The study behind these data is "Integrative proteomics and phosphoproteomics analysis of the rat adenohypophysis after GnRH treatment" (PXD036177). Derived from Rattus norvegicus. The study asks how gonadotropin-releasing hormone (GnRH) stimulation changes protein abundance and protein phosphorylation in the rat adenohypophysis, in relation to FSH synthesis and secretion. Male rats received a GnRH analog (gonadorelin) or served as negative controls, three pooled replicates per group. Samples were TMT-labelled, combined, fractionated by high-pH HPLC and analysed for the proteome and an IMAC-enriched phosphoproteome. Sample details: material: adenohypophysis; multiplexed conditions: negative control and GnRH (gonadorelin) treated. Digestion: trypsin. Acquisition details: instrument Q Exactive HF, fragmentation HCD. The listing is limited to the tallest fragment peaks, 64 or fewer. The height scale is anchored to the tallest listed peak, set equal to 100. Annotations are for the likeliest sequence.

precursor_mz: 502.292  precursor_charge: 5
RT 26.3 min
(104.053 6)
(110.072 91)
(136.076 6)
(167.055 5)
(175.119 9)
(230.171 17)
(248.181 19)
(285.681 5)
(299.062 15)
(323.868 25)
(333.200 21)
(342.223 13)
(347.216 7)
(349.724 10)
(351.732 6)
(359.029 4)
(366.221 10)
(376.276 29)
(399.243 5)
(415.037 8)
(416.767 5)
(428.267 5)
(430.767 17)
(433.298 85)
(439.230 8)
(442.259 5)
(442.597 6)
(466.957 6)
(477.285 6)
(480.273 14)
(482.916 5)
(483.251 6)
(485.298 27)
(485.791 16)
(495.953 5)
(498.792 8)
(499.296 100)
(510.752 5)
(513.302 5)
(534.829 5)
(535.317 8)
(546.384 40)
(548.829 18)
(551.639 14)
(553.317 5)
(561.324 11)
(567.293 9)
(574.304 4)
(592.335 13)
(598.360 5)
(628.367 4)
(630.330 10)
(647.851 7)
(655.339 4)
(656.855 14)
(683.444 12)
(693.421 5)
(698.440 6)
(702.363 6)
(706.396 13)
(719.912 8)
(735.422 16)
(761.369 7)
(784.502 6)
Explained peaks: 376.276 (y1) | 433.298 (y2) | 546.384 (y3) | 683.444 (y4) | 342.223 (y4^2+) | 784.502 (y5) | 428.267 (y6^2+) | 535.317 (y8^2+) | 592.335 (y9^2+) | 656.855 (y10^2+) | 706.396 (y11^2+) | 351.732 (b2^2+) | 430.767 (b4^2+) | 499.296 (b5^2+) | 333.200 (b5^3+) | 548.829 (b6^2+) | 366.221 (b6^3+) | 598.360 (b7^2+) | 399.243 (b7^3+) | 442.259 (b8^3+) | 719.912 (b9^2+) | 480.273 (b9^3+) | 513.302 (b10^3+) | 551.639 (b11^3+) | 647.851 (y10-18^2+) | 110.072 (immonium H) | 230.171 (tag ion) | 442.597 (b8^3+ M+1)
Leading candidate: (+229.16)-K(+229.16)DGTHVVENVDATHIGK(+229.16)
Estimated confidence: confident
Mods: a TMT 6/10/11-plex tag on the N-terminus, a TMT 6/10/11-plex tag on K1 and a TMT 6/10/11-plex tag on K17; Molecular formula: C101[13C]12H186N27[15N]3O33; Calculated monoisotopic mass: 2506.4112 Da; Backbone bonds with an ion: 14 of 16; Taxon: Rattus norvegicus; Order not fixed by the main ion series: K1-D2, G3-T4